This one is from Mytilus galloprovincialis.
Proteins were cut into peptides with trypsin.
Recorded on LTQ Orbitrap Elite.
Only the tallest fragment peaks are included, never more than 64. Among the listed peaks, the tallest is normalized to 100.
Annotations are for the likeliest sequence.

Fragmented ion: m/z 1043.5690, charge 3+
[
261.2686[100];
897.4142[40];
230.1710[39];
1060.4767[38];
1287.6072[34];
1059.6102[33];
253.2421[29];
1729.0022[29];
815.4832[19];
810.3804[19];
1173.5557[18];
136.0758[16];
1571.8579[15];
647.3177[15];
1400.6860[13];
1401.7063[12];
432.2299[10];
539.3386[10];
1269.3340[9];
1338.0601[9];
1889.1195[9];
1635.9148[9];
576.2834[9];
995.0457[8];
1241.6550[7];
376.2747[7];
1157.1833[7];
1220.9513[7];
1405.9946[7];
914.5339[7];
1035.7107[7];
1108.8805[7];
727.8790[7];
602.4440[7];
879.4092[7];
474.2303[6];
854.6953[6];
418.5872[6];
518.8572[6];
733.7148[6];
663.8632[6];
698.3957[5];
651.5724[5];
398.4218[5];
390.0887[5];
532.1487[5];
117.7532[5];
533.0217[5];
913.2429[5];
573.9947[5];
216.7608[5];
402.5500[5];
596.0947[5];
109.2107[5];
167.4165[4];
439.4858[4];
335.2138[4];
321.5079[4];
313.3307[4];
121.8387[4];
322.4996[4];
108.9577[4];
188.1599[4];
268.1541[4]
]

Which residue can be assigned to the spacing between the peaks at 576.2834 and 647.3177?
A residue mass of 71.0371, that of alanine (A), matches the observed gap of 71.0343.

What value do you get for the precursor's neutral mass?
It is 3127.685 Da, since (m/z − 1.00728) × 3 gives that value.

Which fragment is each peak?
376.27 y1 | 539.34 y2 | 815.48 y4 | 1059.61 y6 | 1729.00 y10 | 432.23 b2 | 576.28 b4 | 647.32 b5 | 810.38 b6 | 897.41 b7 | 1060.48 b8 | 1173.56 b9 | 1287.61 b10 | 1400.69 b11 | 879.41 b7-H2O | 914.53 internal-PTNK(tmt)PF | 136.08 imm(Y) | 230.17 intact tag

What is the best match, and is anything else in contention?
(tmt)-SDGSAYSYINLPTNK(tmt)PFYLYK(tmt), 0.99

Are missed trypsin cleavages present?
Count: 0.